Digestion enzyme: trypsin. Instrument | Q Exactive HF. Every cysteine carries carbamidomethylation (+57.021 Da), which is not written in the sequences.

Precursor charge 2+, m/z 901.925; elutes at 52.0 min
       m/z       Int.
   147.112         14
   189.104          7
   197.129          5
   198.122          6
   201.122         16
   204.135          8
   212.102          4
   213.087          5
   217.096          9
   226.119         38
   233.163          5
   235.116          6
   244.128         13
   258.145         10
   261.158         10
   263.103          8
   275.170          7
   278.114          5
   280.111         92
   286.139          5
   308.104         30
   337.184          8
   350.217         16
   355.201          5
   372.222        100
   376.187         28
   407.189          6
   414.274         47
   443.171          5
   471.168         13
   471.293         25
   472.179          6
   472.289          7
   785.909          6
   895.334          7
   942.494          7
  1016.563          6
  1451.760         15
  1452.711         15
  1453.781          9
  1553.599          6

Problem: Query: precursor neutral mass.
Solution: 1801.835 Da, where the mass equals 2 times (m/z − 1.00728).

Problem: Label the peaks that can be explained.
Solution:
ion	m/z
y1	147.112
y2	275.170
y3	372.222
y4	471.293
b2	308.104
b3	471.168
y2-NH3	258.145
a2	280.111
a3	443.171
int. VP	197.129
int. PQ-CO	198.122
int. PQ	226.119
int. FL-CO	233.163
int. FL	261.158
int. DF	263.103
int. YN	278.114
int. DFL	376.187

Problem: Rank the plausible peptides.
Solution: {"CFYNSDGDFLIVPQK": 0.99}

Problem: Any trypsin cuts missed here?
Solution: Zero missed sites.

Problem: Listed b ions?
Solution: b2 and b3.

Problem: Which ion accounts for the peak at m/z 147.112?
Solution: m/z 147.112 corresponds to y1, i.e. the last residue (K), charge 1+.

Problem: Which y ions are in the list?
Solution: y1, y2, y3 and y4.